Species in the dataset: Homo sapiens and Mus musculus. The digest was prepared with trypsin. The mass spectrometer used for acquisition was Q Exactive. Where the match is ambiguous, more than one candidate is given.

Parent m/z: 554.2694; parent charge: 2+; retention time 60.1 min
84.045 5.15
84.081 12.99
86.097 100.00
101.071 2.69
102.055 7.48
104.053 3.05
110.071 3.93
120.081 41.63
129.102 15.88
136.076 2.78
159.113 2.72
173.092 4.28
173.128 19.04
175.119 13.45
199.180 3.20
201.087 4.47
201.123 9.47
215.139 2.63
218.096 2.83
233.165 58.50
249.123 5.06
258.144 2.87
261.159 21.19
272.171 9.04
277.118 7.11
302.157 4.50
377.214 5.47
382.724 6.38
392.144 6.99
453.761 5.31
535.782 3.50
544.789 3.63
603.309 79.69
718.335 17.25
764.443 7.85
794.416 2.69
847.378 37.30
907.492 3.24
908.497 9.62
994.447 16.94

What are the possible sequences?
FEIDEVNNK
Estimated confidence: fairly confident, 90%

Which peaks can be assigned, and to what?
imm(L/I)	86.097
y5	603.309
imm(F)	120.081
b7	847.378
y6	718.335
y1-H2O	129.102
imm(K-NH3)	84.081
imm(E)	102.055
b2	277.118
imm(E-H2O)	84.045
a2	249.123
y5++	302.157